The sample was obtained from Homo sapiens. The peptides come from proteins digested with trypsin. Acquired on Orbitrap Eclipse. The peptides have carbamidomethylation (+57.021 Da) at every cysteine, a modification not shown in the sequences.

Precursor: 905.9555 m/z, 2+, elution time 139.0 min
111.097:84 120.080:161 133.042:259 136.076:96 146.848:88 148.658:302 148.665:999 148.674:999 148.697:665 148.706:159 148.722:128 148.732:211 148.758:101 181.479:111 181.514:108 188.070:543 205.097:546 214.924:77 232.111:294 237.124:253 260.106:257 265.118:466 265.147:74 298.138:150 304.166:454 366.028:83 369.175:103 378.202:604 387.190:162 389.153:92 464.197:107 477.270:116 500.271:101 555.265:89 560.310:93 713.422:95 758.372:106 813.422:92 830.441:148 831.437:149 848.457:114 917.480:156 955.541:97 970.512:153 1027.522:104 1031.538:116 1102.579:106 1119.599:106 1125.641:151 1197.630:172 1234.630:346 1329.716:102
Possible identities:
1. TYLVGNSLSLADLCVW [0.99]
Modified residues: only the fixed ones; Monoisotopic mass: 1809.8971 Da; Precursor mass error: -0.4 ppm; Share of listed intensity explained: 38%; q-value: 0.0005; From protein: Bifunctional glutamate/proline--tRNA ligase (EPRS1, P07814); Taxon: Homo sapiens; Neutral mass: 1809.896 Da; Termini: one end was not made by the enzyme; Residues whose order the peaks leave open: T1-Y2, G5-L8, S9-A11
Annotated peaks: 133.042 is imm(C(cam)), 136.076 is imm(Y), 205.097 is y1, 237.124 is a2, 265.118 is b2, 304.166 is y2, 378.202 is b3, 387.190 is internal SLAD, 464.197 is y3, 477.270 is b4, 830.441 is b8-18, 831.437 is b8-18 13C, 848.457 is b8, 917.480 is b9-18, 1031.538 is b10-17, 1102.579 is b11-17, 1119.599 is b11, 1234.630 is b12, 1329.716 is b13-18